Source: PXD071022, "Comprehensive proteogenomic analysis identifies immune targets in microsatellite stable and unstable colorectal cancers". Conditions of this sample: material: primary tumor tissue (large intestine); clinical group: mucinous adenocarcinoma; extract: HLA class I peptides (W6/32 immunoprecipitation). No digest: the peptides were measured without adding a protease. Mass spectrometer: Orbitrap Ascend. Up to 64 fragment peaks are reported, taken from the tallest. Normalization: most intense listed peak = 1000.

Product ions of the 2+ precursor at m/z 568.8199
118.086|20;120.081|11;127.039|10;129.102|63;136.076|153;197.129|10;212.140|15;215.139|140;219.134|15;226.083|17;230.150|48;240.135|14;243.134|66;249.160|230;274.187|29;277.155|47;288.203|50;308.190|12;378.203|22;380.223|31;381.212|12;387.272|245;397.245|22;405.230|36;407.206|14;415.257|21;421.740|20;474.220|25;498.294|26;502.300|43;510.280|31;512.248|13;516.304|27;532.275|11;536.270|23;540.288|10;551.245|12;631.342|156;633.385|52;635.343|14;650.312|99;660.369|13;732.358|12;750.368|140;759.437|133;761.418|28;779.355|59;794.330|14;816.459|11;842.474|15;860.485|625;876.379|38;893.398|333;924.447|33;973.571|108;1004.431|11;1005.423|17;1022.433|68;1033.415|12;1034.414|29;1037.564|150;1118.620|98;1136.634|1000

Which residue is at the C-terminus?
Valine (V).

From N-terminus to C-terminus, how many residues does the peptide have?
A total of 9 residues.

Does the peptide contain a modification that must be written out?
Negative.

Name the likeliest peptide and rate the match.
YLTKEDLRV
How sure: near certain

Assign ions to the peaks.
{"y1": 118.086, "Imm-Y": 136.076, "internal LT-18": 197.129, "internal TK-18": 212.140, "internal LT": 215.139, "internal TK": 230.150, "a2": 249.160, "y2": 274.187, "b2": 277.155, "b3": 378.203, "y6(2+)": 380.223, "y3": 387.272, "y7-18(2+)": 421.740, "internal TKED": 474.220, "y4": 502.300, "b8(2+)": 510.280, "y5": 631.342, "b5": 635.343, "b6-18": 732.358, "b6": 750.368, "y6": 759.437, "y7-18": 842.474, "y7": 860.485, "y8": 973.571, "parent": 1136.634}
Likely co-fragmented peptide: LENENMMRV [z=2] - b2 243.134, y3 405.230, y4 536.270, y5 650.312, y6 779.355, y7 893.398